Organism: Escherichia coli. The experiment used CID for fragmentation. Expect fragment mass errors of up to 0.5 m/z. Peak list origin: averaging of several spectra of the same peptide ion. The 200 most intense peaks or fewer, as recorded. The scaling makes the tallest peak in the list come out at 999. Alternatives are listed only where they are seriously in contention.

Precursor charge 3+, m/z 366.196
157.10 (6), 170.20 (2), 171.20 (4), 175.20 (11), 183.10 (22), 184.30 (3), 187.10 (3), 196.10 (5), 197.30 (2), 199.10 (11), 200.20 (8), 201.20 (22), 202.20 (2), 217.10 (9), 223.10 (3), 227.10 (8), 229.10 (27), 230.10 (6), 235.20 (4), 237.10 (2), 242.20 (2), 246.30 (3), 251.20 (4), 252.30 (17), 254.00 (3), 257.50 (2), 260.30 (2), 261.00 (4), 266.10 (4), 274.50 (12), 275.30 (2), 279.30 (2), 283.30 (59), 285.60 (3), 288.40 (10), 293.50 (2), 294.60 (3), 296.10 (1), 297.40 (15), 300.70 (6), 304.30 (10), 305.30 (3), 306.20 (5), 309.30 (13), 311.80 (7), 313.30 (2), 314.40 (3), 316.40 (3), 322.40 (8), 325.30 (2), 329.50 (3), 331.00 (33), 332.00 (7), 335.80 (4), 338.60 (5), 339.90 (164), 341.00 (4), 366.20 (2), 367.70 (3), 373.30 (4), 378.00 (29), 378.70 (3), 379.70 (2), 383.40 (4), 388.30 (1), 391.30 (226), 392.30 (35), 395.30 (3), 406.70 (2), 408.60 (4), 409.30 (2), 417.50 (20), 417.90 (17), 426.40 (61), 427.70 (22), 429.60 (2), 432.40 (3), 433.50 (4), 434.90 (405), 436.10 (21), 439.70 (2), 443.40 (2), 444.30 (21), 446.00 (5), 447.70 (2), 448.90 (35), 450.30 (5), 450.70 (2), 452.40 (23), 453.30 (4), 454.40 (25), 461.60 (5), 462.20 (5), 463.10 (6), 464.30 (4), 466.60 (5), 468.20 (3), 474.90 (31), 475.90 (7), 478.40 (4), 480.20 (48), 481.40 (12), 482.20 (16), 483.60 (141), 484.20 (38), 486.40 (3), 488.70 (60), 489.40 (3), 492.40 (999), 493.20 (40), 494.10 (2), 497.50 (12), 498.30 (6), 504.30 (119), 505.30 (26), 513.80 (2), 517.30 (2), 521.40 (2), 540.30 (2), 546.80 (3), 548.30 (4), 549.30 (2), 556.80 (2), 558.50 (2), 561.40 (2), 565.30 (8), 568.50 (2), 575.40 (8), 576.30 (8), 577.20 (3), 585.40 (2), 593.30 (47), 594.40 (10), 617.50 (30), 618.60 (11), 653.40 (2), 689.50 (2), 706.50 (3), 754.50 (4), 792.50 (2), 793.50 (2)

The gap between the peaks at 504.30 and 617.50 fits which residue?
The step is 113.20; leucine or isoleucine (L/I) has residue mass 113.08 and matches it.

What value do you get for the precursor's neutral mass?
Taking the proton mass 1.00728 off the m/z and then multiplying by 3 gives 1095.566 Da.

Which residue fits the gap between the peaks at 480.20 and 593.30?
The residue mass of leucine or isoleucine (L/I) is 113.08, which matches the gap of 113.10.

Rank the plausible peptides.
#1 LDNHLISER | 0.99

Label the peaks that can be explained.
a2+ at 201.20, b2+ at 229.10, y3+ at 391.30, y3+ 13C at 392.30, y7++ at 434.90, b4+ at 480.20, b4+ 13C at 481.40, y8-H2O++ or y8-NH3++ at 483.60, y8++ at 492.40, y4+ at 504.30, y4+ 13C at 505.30, b5+ at 593.30, b5+ 13C at 594.40, y5+ at 617.50, y5+ 13C at 618.60

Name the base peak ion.
The m/z 492.40 peak is y8++, meaning the last 8 residues (DNHLISER), charge 2+.

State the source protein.
L-Ala-D/L-Glu epimerase (ycjG, P51981), residues 152 to 160.

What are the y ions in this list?
y3, y4, y5, y7 and y8.

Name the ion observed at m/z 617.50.
The ion observed at m/z 617.50 is y5+. It represents the last 5 residues (LISER), charge 1+.